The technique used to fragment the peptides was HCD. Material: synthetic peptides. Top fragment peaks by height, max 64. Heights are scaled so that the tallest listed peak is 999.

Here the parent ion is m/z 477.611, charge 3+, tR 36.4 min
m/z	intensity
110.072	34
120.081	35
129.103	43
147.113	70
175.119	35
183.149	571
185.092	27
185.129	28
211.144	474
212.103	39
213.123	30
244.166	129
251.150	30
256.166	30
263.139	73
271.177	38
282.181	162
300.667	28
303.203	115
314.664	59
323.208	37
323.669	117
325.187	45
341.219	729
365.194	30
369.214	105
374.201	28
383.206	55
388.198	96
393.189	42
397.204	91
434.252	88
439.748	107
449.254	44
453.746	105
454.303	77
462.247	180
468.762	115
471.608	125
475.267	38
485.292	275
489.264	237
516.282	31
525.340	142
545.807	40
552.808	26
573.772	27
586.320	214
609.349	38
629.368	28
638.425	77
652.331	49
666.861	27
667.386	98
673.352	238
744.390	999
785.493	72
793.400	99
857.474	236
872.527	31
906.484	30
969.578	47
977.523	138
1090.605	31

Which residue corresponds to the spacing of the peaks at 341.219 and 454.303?
The gap comes to 113.084. The residue that fits is leucine or isoleucine (L/I), residue mass 113.084.

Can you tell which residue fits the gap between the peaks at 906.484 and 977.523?
Delta = 71.039; match: alanine (A) (residue mass 71.037).

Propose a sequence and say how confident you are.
{"PNLHPSFIAIPPK": "99%"}

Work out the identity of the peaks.
110.072,H immonium
120.081,F immonium
129.103,y1-H2O+
147.113,y1+
183.149,int. IP-CO
185.092,int. PS
185.129,int. IA
211.144,int. IP
212.103,b2+
244.166,y2+
251.150,int. LH
282.181,int. AIP
314.664,b6-H2O++
323.208,y3-H2O+
323.669,b6++
325.187,b3+
341.219,y3+
365.194,int. NLH
388.198,b7-H2O++
397.204,b7++
434.252,a4+
453.746,b8++
454.303,y4+
462.247,b4+
471.608,parent-H2O+++
485.292,y9++
489.264,b9++
516.282,int. PSFIA
525.340,y5+
545.807,b10++
629.368,int. PSFIAI
638.425,y6+
667.386,y12++
785.493,y7+
793.400,b7+
872.527,y8+
906.484,b8+
969.578,y9+
977.523,b9+
1090.605,b10+

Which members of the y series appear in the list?
y1, y2, y3, y4, y5, y6, y7, y8, y9 and y12.